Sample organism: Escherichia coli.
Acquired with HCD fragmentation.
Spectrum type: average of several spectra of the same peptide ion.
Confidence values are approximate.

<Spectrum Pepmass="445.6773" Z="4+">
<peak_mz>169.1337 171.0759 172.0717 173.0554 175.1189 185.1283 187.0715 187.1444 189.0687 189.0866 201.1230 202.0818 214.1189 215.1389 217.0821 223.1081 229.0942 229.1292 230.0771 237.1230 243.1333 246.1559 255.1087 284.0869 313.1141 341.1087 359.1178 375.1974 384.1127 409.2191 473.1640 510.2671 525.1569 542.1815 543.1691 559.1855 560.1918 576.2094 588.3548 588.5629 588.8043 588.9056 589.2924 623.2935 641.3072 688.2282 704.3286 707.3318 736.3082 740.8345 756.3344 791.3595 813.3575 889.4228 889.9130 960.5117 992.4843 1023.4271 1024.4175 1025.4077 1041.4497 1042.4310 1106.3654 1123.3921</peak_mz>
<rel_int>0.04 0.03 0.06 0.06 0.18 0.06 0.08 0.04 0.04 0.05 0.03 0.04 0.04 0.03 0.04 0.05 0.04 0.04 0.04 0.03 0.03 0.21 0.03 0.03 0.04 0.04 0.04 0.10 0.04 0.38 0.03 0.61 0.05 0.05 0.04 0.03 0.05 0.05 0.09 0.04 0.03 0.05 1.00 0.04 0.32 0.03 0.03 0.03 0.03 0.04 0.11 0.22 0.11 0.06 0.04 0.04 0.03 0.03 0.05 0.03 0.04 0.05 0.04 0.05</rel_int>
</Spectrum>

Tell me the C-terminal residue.
The residue is arginine (R).

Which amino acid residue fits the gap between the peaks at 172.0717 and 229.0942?
The spacing comes out at 57.0225. That corresponds to glycine (G), residue mass 57.0215.

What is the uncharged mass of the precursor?
The calculation (m/z − 1.00728) × 4 returns 1778.680 Da.

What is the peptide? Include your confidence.
GNGEDSYGGNGDM[Oxidation]TYAR - firm, 99%

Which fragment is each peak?
- b(2), 172.07
- y(1), 175.12
- b(3), 229.09
- y(2)-NH3, 229.13
- y(2), 246.16
- b(4)-NH3, 341.11
- y(3), 409.22
- b(5), 473.16
- y(4), 510.27
- b(6)-H2O, 542.18
- b(6)-NH3, 543.17
- b(6), 560.19
- b(12)-NH3, 1106.37
- b(12), 1123.39